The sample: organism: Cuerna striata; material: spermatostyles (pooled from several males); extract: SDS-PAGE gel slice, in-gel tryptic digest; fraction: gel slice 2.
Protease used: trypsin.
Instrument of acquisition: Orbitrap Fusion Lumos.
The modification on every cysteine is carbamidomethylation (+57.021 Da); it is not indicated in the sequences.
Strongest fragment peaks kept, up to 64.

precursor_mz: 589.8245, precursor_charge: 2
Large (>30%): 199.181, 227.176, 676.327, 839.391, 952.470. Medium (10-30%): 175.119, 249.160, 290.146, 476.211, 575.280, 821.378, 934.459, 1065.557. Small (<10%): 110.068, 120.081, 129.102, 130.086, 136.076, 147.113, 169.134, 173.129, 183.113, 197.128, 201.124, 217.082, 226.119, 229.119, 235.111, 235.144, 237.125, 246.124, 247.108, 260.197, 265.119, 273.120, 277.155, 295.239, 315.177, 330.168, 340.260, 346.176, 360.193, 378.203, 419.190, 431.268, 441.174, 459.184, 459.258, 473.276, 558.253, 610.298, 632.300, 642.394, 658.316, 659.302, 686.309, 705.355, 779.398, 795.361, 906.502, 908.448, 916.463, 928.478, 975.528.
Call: LLLYTVGEDR (confidence 99%)
Modifications: none
Elemental formula: C53H87N13O17
Matched intensity: 89%
Cleavages seen: 9 of 9
Peak assignments:
175.119  y1
290.146  y2
419.190  y3
476.211  y4
575.280  y5
676.327  y6
839.391  y7
952.470  y8
1065.557  y9
227.176  b2
340.260  b3
273.120  y2-NH3
459.184  y4-NH3
558.253  y5-NH3
658.316  y6-H2O
659.302  y6-NH3
821.378  y7-H2O
934.459  y8-H2O
199.181  a2
173.129  int(TV-CO)
183.113  int(TV-H2O)
201.124  int(TV)
237.125  int(YT-CO)
247.108  int(YT-H2O)
249.160  int(LY-CO)
265.119  int(YT)
277.155  int(LY)
360.193  int(LYT-H2O)
378.203  int(LYT)
136.076  imm Y